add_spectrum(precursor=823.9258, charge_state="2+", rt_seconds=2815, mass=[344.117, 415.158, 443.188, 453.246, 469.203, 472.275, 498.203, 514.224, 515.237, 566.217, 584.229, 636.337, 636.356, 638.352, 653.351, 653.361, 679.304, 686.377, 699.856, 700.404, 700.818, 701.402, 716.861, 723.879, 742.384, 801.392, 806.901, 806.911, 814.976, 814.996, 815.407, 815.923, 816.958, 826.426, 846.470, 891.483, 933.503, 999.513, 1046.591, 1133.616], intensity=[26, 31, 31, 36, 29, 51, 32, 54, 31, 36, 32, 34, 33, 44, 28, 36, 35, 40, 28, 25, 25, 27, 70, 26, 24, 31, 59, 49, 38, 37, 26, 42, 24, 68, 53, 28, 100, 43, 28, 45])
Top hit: VDNNASISFNIIDPK (prob. 0.90)
Modified residues: none; Error: +3.6 ppm; Bond coverage: 6 of 14; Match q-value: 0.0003; Observed mass: 1645.837 Da; Stretches of unproven order: V1-N4, F9-I11, I12-K15
Labelled peaks: y4 = 472.275 | y7 = 846.470 | y8 = 933.503 | y9 = 1046.591 | y10 = 1133.616 | b4 = 443.188 | b5 = 514.224 | b6-NH3 = 584.229 | prec-NH3 2+ = 815.407 | internal-DNN = 344.117 | internal-DNNA = 415.158

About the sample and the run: The biological material was derived from Phocaeicola dorei CL02T00C15. Experimental condition: strain: CL02T00C15; medium: SAB+ broth. Proteins were subjected to digestion with trypsin. Spectra from timsTOF Pro.